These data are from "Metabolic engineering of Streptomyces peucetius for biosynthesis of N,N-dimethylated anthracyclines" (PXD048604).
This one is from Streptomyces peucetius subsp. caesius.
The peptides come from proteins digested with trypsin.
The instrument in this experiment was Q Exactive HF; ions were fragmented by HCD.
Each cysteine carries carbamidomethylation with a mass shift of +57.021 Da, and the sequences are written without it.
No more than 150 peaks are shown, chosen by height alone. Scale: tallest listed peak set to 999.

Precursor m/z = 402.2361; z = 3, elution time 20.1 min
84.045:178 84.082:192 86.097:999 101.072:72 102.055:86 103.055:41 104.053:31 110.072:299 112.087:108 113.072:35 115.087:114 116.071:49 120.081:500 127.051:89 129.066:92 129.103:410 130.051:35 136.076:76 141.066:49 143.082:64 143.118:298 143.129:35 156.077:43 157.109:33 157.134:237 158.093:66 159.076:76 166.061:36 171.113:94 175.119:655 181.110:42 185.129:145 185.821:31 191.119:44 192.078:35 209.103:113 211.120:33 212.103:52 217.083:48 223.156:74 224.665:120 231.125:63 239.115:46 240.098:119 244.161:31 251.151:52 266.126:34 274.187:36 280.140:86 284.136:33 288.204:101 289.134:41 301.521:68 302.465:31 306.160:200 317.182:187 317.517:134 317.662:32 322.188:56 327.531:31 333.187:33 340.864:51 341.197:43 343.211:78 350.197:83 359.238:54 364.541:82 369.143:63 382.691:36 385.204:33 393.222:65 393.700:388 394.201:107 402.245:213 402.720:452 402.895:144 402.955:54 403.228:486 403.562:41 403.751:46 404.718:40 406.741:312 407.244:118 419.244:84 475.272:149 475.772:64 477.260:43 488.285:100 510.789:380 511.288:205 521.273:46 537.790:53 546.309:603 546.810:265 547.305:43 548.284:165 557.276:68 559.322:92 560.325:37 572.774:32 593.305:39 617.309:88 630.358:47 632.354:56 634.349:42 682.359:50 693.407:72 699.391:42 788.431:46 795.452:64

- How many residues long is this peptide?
  Length: 11 residues.

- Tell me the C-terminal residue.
  R, arginine.

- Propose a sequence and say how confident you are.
  IAAHLAERPAR
Assignment confidence: firm, 99%
Alternatives: none

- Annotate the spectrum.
  - 84.045: immonium E-H2O
- 86.097: immonium L/I
- 102.055: immonium E
- 110.072: immonium H
- 112.087: immonium R-NH3
- 157.109: y1-H2O
- 157.134: a2
- 158.093: y1-NH3
- 175.119: y1
- 185.129: b2
- 280.140: internal AAH
- 317.182: y8³⁺
- 317.517: y8³⁺ iso1
- 322.188: internal AHL
- 340.864: y9³⁺
- 341.197: y9³⁺ iso1
- 343.211: y3
- 350.197: y6²⁺
- 364.541: y10³⁺
- 393.222: b4
- 406.741: y7²⁺
- 407.244: y7²⁺ iso1
- 475.272: y8²⁺
- 475.772: y8²⁺ iso1
- 510.789: y9²⁺
- 511.288: y9²⁺ iso1
- 537.790: y10-NH3²⁺
- 546.309: y10²⁺
- 546.810: y10²⁺ iso1
- 682.359: y6-NH3
- 699.391: y6
- 795.452: y7-NH3